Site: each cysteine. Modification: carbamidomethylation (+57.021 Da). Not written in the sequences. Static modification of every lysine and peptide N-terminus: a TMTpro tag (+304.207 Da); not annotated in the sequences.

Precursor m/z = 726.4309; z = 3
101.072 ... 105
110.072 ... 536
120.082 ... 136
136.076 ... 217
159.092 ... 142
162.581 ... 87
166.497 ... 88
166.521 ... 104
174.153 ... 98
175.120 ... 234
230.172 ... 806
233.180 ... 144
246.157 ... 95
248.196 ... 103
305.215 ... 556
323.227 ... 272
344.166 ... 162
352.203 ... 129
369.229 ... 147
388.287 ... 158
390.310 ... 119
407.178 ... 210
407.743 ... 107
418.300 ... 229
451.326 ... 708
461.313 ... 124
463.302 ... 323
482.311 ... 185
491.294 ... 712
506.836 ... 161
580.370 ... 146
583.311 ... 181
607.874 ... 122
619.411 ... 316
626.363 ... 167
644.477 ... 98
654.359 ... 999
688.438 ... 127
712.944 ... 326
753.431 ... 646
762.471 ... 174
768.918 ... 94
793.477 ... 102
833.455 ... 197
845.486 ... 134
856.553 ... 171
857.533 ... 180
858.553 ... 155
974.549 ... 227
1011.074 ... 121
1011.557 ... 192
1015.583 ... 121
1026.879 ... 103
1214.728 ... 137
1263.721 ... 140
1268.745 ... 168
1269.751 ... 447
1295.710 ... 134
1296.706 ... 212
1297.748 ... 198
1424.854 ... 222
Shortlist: {"WYVPLSDKEK": 0.99}
Modified residues: only the fixed ones
Molecular formula: C84[13C]21H164N16[15N]6O26
Precursor mass error: -0.2 ppm
Backbone bonds with an ion: 7 of 9
Protein match: AP-1 complex subunit sigma-2 (Ap1s2, Q9DB50)
Location: 18-27
Neutral mass: 2176.271 Da
Order taken from the database: P4-L5, S6-D7
Ion assignments:
- 136.08: Imm-Y
- 159.09: Imm-W
- 305.22: intact tag
- 451.33: y1
- 463.30: a1
- 491.29: b1
- 506.84: y3 2+
- 580.37: y2
- 607.87: y5 2+
- 626.36: a2
- 654.36: b2
- 712.94: y7 2+
- 753.43: b3
- 762.47: y8 2+
- 974.55: internal PLSDKE
- 1214.73: y5
- 1424.85: y7

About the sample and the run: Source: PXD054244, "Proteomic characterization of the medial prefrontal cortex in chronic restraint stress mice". The specimen is from Mus musculus. The sample: material: medial prefrontal cortex. Digestion protease: trypsin. The instrument was Orbitrap Fusion Lumos.